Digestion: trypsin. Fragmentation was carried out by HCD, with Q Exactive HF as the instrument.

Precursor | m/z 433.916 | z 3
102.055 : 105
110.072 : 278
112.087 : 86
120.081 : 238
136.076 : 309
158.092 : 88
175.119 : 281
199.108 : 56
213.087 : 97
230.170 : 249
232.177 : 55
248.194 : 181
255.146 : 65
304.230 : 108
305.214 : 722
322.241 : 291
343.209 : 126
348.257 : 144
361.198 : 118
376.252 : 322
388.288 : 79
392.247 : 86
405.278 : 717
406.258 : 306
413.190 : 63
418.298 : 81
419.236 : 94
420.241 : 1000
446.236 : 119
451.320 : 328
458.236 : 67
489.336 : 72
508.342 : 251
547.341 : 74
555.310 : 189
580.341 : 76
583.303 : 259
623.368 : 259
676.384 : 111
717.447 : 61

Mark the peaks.
y1: 175.119
y4: 446.236
b1: 418.298
b2: 489.336
b4: 717.447
y1-NH3: 158.092
imm(E): 102.055
imm(H): 110.072
imm(R-NH3): 112.087
intact tag: 305.214

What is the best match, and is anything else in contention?
[TMTpro]-IALDHAAER
How sure: very strong
Competing matches: none

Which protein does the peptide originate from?
Arginine--tRNA ligase, cytoplasmic (At1g66530, Q9C713), residues 502 to 510 (other genes whose proteins hold it: 3).

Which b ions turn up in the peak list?
b1, b2 and b4.

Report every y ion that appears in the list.
y1 and y4.